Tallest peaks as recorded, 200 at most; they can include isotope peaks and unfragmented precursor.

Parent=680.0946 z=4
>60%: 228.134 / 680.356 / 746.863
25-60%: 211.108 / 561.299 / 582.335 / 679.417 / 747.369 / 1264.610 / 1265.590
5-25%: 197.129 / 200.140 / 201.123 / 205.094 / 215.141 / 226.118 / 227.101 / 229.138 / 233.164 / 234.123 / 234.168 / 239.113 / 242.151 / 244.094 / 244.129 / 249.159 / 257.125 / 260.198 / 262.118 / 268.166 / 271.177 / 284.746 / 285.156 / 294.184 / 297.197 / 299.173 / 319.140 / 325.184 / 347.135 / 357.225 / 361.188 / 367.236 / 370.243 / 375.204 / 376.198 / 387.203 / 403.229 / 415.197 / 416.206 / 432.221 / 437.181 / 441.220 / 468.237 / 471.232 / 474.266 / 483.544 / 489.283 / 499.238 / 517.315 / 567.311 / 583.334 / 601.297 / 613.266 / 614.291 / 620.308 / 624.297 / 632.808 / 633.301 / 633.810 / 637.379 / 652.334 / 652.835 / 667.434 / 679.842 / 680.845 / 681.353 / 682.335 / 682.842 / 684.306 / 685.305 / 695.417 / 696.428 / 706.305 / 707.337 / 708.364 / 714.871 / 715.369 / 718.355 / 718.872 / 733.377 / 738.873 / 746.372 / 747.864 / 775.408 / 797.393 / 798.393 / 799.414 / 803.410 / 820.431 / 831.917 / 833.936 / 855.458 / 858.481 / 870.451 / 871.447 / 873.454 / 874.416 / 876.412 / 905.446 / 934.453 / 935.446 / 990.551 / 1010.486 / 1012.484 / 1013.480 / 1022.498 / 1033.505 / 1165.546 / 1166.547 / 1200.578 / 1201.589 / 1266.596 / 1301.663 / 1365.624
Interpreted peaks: 403.229 y3 +LDR, 474.266 y4 +A, 561.299 y5 +S, 1165.546 y11, 1264.610 y12 +V, 632.808 y12^2, 357.225 b3 +RTV, 582.335 b5 +PQ, 695.417 b6 +I, 858.481 b7 +Y, 833.936 b15^2, 1022.498 b18^2 +FDD, 624.297 y12-NH3^2, 262.118 internal GGF, 325.184 internal VPQ, 361.188 internal VGGF, 583.334 b5 13C, 1166.547 y11 13C
Candidate: RTVPQIYIDETHVGGFDDLSALDR [0.90]
Chemical formula: C119H185N33O40
Precursor mass error: +1.3 ppm
Protein match: Glutaredoxin (grxC, Q1LRT8)
Organism: Cupriavidus metallidurans
Neutral mass: 2716.349 Da
Stretches of unproven order: R1-V3, P4-Q5, I8-H12, F16-D18, L22-R24
Likely co-fragmented peptide: LNFGIGAVGSSVHLAGDM[Oxidation]FK/3 at m/z 679.35, with 228.134 b2, 375.204 b3, 432.221 b4, 613.266 y5, 684.306 y6, 1033.505 y9

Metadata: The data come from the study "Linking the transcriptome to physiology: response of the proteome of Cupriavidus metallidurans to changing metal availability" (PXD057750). Species: Cupriavidus metallidurans CH34. Recorded for this sample: medium: Tris-buffered mineral salt medium with sodium gluconate. Digest: trypsin. Tandem mass spectra were obtained on Orbitrap Exploris 480 by means of HCD fragmentation.